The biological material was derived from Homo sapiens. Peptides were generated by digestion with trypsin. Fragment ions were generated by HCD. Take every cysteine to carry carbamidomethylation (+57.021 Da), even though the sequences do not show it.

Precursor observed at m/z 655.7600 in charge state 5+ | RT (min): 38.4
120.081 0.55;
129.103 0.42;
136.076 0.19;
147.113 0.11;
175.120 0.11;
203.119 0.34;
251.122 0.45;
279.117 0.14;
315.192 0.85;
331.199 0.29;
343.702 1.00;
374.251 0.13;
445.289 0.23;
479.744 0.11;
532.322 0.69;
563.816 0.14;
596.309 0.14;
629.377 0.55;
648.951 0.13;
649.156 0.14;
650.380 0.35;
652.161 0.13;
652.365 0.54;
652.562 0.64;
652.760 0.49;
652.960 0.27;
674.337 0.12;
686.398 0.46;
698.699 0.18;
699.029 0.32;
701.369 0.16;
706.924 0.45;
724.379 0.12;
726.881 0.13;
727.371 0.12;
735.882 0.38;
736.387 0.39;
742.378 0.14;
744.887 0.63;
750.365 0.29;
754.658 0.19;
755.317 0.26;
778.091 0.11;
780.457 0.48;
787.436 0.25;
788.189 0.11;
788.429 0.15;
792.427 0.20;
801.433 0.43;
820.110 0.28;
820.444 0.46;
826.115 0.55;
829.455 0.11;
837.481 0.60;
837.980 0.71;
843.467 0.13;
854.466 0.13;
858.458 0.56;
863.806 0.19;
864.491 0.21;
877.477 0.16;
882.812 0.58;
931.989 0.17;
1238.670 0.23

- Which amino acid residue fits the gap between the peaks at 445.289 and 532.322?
  The difference is 87.033, which corresponds to serine (S), residue mass 87.032.

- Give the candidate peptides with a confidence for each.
  KLEKIRQDDTSSSINFLTRVSGIGPSAARK (90%)

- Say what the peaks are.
  120.081 immonium F, 129.103 y1-H2O, 147.113 y1, 315.192 y6 2+, 343.702 y7 2+, 374.251 y3, 445.289 y4, 532.322 y5, 563.816 b9 2+, 629.377 y6, 650.380 y13 2+, 652.161 precursor-H2O 5+, 652.365 precursor-NH3 5+, 652.562 precursor-NH3 5+ isotope, 652.760 precursor-NH3 5+ 2nd isotope, 652.960 precursor-NH3 5+ 3rd isotope, 686.398 y7, 701.369 b12 2+, 706.924 y14 2+, 735.882 b13-H2O 2+, 736.387 b13-H2O 2+ isotope, 744.887 b13 2+, 778.091 b20 3+, 780.457 y15 2+, 792.427 b14-H2O 2+, 801.433 b14 2+, 826.115 b22 3+, 837.481 y16 2+, 837.980 y16 2+ isotope, 858.458 b15 2+, 863.806 b23 3+, 882.812 b24 3+, 931.989 b16 2+, 1238.670 b22 2+

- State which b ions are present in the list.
  b9, b12, b13, b14, b15, b16, b20, b22, b23 and b24.

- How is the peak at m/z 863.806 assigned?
  Ion b23 3+ is the peak at m/z 863.806: the first 23 residues (KLEKIRQDDTSSSINFLTRVSGI), charge 3+.